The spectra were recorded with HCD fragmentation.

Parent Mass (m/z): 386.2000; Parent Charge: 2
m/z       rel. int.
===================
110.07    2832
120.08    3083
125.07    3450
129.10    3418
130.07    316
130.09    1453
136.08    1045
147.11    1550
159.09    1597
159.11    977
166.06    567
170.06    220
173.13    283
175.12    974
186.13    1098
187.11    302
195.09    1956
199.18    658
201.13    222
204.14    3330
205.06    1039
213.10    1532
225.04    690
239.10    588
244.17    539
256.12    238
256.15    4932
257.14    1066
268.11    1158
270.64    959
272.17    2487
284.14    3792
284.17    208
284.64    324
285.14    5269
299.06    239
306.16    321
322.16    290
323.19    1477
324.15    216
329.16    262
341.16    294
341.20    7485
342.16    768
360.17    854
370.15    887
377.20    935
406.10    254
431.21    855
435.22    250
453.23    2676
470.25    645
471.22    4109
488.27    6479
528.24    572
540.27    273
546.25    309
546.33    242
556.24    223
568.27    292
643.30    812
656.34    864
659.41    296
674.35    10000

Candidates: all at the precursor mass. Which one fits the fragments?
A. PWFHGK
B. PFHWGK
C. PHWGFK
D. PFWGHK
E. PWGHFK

A. b and y ions with a match: 9 for A, 5 for B, 2 for C, 5 for D and 5 for E.

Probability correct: 0.90
Fragment annotation:
immonium H	110.07
immonium F	120.08
y1-H2O	129.10
y1-NH3	130.09
y1	147.11
immonium W	159.09
y2-H2O	186.13
y2-NH3	187.11
internal HG	195.09
y2	204.14
a2	256.15
internal FH-CO	257.14
b2	284.14
b4²⁺	284.64
internal FH	285.14
y3-H2O	323.19
y5-NH3²⁺	329.16
y3	341.20
internal FHG	342.16
prec-H2O²⁺	377.20
b3	431.21
y4-H2O	470.25
internal WFH	471.22
y4	488.27
internal WFHG	528.24
a4	540.27
b4	568.27
y5	674.35